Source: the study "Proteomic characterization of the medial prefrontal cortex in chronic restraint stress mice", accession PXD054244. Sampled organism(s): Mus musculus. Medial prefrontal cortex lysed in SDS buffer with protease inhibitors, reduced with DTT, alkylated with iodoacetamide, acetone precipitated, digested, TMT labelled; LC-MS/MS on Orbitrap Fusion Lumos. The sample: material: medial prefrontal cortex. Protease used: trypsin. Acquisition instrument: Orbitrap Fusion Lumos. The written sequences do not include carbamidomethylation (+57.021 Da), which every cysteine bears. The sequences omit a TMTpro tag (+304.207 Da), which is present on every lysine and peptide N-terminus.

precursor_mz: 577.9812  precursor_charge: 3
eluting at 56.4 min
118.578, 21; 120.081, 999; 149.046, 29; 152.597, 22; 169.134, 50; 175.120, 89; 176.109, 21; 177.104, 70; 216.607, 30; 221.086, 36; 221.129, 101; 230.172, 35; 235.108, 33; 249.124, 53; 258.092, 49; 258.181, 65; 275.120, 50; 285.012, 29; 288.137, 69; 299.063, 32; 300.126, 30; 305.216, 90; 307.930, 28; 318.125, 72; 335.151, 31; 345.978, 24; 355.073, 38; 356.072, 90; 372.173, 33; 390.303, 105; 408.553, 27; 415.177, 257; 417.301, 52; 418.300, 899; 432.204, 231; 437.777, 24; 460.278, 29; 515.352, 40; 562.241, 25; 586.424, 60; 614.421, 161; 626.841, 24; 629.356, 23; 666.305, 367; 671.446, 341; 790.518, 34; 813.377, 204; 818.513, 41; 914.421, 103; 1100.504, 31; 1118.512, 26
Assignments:
175.120	y(1)
335.151	y(2)
432.204	y(3)
216.607	y(3)^2+
666.305	y(5)
813.377	y(6)
914.421	y(7)
1118.512	y(9)
418.300	b(1)
515.352	b(2)
614.421	b(3)
671.446	b(4)
818.513	b(5)
318.125	y(2)-17
415.177	y(3)-17
562.241	y(4)-17
1100.504	y(9)-18
390.303	a(1)
586.424	a(3)
790.518	a(5)
221.129	internal FT-28
235.108	internal FS
249.124	internal FT
258.092	internal PC
120.081	Imm-F
305.216	cleaved tag
Match: LPVGFTFSFPCR
Estimated confidence: 0.99
Other contenders: nothing close
Modifications: only the fixed ones
Chemical formula: C76[13C]7H123N17[15N]2O19S
Calculated mass: 1730.9139 Da
Share of listed intensity explained: 82%
Backbone bonds with an ion: 10 of 11
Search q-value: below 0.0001
Protein match: Hexokinase-1 (Hk1, P17710)
Position in protein: 204-215
Species: Mus musculus
Order not shown by the fragments: S8-F9